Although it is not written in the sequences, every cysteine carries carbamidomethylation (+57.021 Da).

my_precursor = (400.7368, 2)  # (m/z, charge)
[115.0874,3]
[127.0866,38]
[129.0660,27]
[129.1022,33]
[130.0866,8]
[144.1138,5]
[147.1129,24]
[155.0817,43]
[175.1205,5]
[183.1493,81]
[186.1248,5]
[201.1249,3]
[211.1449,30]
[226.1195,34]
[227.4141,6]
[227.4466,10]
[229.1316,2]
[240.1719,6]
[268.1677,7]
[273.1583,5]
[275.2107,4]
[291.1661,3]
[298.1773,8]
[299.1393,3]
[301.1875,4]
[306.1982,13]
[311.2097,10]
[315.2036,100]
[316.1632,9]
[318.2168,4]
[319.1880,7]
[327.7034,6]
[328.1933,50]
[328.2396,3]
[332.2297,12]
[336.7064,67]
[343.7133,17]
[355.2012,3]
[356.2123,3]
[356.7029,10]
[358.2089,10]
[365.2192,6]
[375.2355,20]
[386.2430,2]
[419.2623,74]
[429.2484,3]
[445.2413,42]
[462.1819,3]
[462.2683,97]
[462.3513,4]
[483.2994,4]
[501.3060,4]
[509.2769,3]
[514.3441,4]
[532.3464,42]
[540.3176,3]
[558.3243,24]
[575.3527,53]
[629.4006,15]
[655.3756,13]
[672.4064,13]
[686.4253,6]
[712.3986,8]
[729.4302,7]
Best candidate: AGPLSGK[Carbamyl]K
Conf.: high, 90%
Mods: carbamylation on K7 | Chemical formula: C34H61N11O11 | Calculated mass: 799.4552 Da | Share of listed intensity explained: 68% | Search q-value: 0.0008 | Taxon: Homo sapiens | Precursor neutral mass: 799.459 Da | Order not fixed by the main ion series: none
Peak assignments: {"147.1129": "y1", "318.2168": "y2", "375.2355": "y3", "462.2683": "y4", "575.3527": "y5", "672.4064": "y6", "336.7064": "y6(2+)", "729.4302": "y7", "365.2192": "y7(2+)", "129.0660": "b2", "226.1195": "b3", "129.1022": "y1-H2O", "130.0866": "y1-NH3", "301.1875": "y2-NH3", "358.2089": "y3-NH3", "445.2413": "y4-NH3", "558.3243": "y5-NH3", "655.3756": "y6-NH3", "327.7034": "y6-H2O(2+)", "328.1933": "y6-NH3(2+)", "712.3986": "y7-NH3", "356.2123": "y7-H2O(2+)", "356.7029": "y7-NH3(2+)", "127.0866": "GP-CO internal", "155.0817": "GP internal", "183.1493": "PL-CO internal", "201.1249": "LS internal", "211.1449": "PL internal", "229.1316": "GK[Carbamyl] internal", "268.1677": "GPL internal", "298.1773": "PLS internal", "316.1632": "SGK[Carbamyl] internal", "355.2012": "GPLS internal", "429.2484": "LSGK[Carbamyl] internal"}

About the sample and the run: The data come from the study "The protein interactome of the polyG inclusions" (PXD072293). Sample species: Homo sapiens. The sample: strain: HEK293T; material: cells; genotype: nuclear polyG-EGFP overexpression; treatment: transfection with polyG-EGFP plasmid; time: 48 hours post transfection; extract: purified sarcosyl-insoluble inclusion fraction. Peptides were generated by digestion with trypsin. Fragmentation was carried out by HCD, with timsTOF Pro as the instrument.